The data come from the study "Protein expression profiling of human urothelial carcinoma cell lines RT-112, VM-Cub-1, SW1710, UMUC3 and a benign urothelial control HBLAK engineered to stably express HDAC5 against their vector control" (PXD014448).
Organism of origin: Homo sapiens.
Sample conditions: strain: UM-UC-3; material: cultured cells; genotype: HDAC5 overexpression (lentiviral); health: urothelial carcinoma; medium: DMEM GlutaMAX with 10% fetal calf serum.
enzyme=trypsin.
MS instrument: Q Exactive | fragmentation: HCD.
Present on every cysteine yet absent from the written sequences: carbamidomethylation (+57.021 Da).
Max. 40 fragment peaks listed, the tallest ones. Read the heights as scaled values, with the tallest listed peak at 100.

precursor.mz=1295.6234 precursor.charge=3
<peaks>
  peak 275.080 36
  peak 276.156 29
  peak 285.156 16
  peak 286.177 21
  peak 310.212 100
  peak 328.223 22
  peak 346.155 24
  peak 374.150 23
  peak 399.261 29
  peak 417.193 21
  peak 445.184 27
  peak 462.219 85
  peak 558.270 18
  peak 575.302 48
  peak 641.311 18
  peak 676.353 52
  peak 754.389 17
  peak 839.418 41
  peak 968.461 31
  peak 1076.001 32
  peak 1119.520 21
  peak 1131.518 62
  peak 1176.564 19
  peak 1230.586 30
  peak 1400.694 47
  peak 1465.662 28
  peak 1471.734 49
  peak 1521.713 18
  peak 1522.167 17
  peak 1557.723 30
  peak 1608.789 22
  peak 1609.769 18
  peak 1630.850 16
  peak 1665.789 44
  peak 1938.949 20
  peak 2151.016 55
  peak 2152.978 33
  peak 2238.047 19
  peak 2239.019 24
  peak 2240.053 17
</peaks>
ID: LTLACGGVALNSFDDLSPDCLGHAGLVYEYTLGEEK
Conf.: high
Mods: only the fixed ones; Chemical formula: C170H262N42O58S2; Theoretical neutral mass: 3883.8285 Da; Error: +5.1 ppm; Matched intensity: 77%; Bond coverage: 18 of 35; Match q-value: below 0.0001; From protein: T-complex protein 1 subunit zeta (CCT6A, P40227); Protein positions: 324-359; Organism: Homo sapiens; Residues whose order the peaks leave open: L1-L3, C5-A9, L10-L16, P18-D19, C20-L21, G25-L26, G33-E34, E35-K36
Interpreted peaks:
mz,ion
310.21,b3-H2O
462.22,y4
1131.52,y9
2151.02,y19
676.35,y6
1471.73,y13
575.30,y5
1400.69,y12
1665.79,y15
839.42,y7
275.08,int CGG
1076.00,y19++
968.46,y8
1230.59,y10
276.16,y2
399.26,b4
374.15,int CGGV
1608.79,y14
328.22,b3
286.18,int TLA
1119.52,y20++
1938.95,y17
2238.05,y20
558.27,y5-NH3
1521.71,y27++
754.39,b8-H2O
285.16,int GGVA